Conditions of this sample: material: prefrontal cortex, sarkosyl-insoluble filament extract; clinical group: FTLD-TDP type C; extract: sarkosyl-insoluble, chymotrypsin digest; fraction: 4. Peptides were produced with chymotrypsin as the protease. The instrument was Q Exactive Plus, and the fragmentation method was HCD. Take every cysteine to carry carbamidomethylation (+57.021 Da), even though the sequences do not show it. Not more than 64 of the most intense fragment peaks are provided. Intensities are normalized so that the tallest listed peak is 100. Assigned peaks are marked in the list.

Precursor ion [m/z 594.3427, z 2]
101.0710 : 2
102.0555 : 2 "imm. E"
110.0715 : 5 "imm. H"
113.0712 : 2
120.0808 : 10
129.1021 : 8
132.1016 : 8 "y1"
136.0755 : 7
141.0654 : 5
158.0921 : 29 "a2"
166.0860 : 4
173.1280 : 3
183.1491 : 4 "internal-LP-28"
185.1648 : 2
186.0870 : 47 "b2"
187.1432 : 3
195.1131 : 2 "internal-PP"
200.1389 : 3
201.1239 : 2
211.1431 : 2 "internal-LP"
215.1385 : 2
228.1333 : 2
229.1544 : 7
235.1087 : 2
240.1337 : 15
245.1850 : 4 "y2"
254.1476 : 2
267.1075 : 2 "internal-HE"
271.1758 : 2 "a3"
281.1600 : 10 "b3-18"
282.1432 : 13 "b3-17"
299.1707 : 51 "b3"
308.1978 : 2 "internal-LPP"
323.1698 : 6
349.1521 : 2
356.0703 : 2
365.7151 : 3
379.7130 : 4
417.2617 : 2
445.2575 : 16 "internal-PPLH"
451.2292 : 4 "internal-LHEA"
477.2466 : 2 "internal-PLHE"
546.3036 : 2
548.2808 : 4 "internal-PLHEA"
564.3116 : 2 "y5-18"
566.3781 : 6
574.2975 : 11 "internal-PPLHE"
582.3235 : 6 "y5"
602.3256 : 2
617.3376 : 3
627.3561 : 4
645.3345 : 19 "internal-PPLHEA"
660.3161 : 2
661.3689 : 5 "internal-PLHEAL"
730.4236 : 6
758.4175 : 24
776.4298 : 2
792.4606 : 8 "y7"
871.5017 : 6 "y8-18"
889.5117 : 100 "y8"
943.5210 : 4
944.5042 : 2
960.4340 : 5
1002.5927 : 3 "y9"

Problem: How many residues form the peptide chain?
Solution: The peptide is 11 residues long.

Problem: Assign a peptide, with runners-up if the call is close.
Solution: NALPPLHEALL
Assignment confidence: 95%
Alternatives: n/a

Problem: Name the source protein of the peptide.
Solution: Threonine synthase-like 1 (THNSL1, Q8IYQ7), residues 699 to 709.

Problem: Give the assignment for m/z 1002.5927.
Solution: What appears at m/z 1002.5927 is y9, namely the last 9 residues (LPPLHEALL), charge 1+.

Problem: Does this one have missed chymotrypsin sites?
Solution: 2, on the C-terminal side of L6 and L10.

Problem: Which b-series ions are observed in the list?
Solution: b2 and b3.